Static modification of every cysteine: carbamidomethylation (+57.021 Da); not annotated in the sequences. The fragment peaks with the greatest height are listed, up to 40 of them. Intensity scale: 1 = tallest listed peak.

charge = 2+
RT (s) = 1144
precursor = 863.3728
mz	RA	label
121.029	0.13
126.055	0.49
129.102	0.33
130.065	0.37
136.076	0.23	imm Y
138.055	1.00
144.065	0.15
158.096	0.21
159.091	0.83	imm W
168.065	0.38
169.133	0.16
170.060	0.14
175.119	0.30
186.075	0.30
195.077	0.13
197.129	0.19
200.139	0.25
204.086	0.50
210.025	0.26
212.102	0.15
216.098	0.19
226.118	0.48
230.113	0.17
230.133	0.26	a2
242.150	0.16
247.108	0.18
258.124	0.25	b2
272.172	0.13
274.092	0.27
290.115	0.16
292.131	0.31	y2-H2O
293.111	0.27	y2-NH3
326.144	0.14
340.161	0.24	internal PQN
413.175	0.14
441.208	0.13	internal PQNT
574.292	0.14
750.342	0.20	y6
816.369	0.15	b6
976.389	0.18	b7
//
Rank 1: WAEDKWCPQNTQY
Confidence: 0.70
Observed mass: 1724.731 Da

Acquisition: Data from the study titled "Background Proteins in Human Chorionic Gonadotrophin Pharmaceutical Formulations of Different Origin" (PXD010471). Species: Homo sapiens. The study surveys proteins other than human chorionic gonadotrophin in commercial hCG pharmaceutical formulations. Several batches of urine-derived products and one recombinant product were digested and analysed by shotgun proteomics to identify contaminating urinary proteins. For digestion, trypsin was used. Instrument used: Q Exactive. Fragmentation used: HCD.